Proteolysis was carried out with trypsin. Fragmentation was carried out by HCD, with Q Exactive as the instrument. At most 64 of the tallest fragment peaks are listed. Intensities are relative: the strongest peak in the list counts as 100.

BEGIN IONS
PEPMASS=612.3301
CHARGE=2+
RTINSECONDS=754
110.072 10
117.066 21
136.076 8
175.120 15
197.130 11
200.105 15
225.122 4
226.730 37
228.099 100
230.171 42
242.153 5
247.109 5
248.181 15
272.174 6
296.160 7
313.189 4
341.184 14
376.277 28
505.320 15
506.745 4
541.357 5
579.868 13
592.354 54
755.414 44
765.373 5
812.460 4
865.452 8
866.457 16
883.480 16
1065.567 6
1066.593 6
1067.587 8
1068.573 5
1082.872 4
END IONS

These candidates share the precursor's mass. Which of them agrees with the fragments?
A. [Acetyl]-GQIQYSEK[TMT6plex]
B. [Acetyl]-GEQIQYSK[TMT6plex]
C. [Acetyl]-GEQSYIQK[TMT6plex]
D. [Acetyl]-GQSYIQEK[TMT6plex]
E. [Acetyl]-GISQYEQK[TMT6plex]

A. Compare the matched b and y ions: 7 for A, 1 for B, 1 for C, 3 for D and 1 for E.

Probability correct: 0.99
Peak annotations: 228.099 b2, 592.354 y3, 755.414 y4, 230.171 whole tag, 376.277 y1, 883.480 y5, 866.457 y5-NH3, 200.105 a2, 505.320 y2, 341.184 b3, 136.076 immonium Y, 242.153 int QI, 313.189 a3